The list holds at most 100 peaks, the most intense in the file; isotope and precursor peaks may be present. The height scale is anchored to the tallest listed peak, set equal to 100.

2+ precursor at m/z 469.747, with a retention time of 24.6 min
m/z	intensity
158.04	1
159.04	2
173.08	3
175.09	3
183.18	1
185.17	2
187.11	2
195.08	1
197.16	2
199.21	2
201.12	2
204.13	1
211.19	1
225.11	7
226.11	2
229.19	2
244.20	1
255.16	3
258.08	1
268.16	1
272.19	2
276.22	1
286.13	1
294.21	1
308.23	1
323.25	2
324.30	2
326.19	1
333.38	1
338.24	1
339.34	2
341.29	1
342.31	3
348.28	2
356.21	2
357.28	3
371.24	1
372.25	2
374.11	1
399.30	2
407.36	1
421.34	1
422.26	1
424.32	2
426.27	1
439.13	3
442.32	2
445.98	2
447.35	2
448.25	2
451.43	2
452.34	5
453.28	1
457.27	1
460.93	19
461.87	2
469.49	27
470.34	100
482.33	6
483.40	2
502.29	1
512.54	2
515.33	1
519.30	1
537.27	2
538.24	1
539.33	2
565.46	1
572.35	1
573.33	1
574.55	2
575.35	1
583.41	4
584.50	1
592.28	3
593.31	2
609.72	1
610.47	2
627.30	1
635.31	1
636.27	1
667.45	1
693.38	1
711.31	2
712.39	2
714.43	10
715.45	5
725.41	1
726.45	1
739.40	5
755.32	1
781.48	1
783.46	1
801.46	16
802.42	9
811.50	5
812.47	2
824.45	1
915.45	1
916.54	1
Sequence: HSMTPIPR
Assignment confidence: 99%
Competing matches: -
Molecular formula: C40H67N13O11S; Cleavages seen: 6 of 7; Measured neutral mass: 937.479 Da
Peaks accounted for:
y1	175.09
y2	272.19
y4	482.33
y5	583.41
y6	714.43
y7	801.46
b2	225.11
b3	356.21
b4	457.27
b6	667.45
y2-17	255.16
y5-18	565.46
y7-18	783.46
b3-18	338.24
b4-18	439.13
a2	197.16
prec-18^2	460.93
y4 M+1	483.40
y5 M+1	584.50
y6 M+1	715.45
y7 M+1	802.42

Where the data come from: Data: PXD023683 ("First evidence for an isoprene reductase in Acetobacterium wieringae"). Experimental condition: organism: enrichment culture (Acetobacterium wieringae and Comamonas sp.); material: cells; medium: H2/bicarbonate minimal medium; treatment: no isoprene; time: 10 days. Proteins were cut into peptides with trypsin. Fragment spectra were generated by HCD and measured on Orbitrap Fusion Lumos. The fragment scans are low resolution (about ±0.5 m/z).